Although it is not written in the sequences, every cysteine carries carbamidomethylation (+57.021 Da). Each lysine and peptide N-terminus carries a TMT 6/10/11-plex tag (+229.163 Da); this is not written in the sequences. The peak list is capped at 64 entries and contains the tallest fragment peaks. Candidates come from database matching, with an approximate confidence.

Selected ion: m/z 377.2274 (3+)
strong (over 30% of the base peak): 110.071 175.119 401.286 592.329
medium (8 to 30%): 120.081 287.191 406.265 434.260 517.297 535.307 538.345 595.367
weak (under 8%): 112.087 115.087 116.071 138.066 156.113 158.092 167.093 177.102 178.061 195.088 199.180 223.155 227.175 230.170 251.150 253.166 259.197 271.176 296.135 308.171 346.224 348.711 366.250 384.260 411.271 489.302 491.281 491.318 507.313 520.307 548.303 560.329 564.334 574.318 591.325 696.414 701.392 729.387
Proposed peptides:
* GFTGHIIR (almost certain, 99%)
Molecular formula: C49[13C]4H85N14[15N]O12
Calculated mass: 1128.6607 Da
Error: -0.3 ppm
Share of listed intensity explained: 93%
Bond coverage: 6 of 7
Observed mass: 1128.660 Da
Residues the ladder does not order: none
Interpreted peaks: 175.119 (y1) | 401.286 (y3) | 538.345 (y4) | 595.367 (y5) | 696.414 (y6) | 348.711 (y6²⁺) | 287.191 (b1) | 434.260 (b2) | 535.307 (b3) | 592.329 (b4) | 729.387 (b5) | 158.092 (y1-NH3) | 271.176 (y2-NH3) | 384.260 (y3-NH3) | 517.297 (b3-H2O) | 574.318 (b4-H2O) | 259.197 (a1) | 406.265 (a2) | 507.313 (a3) | 564.334 (a4) | 701.392 (a5) | 167.093 (internal GH-CO) | 195.088 (internal GH) | 199.180 (internal II-CO) | 223.155 (internal HI-CO) | 227.175 (internal II) | 251.150 (internal HI) | 296.135 (internal TGH) | 308.171 (internal GHI) | 110.071 (imm(H)) | 112.087 (imm(R-NH3)) | 120.081 (imm(F)) | 230.170 (tag ion)

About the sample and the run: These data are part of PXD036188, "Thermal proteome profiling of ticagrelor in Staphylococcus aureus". The biological source of the sample is Staphylococcus aureus. The sample: tmt mix: ticagrelor doses and temperatures (2D thermal proteome profiling). The peptides come from proteins digested with trypsin. Run on Q Exactive.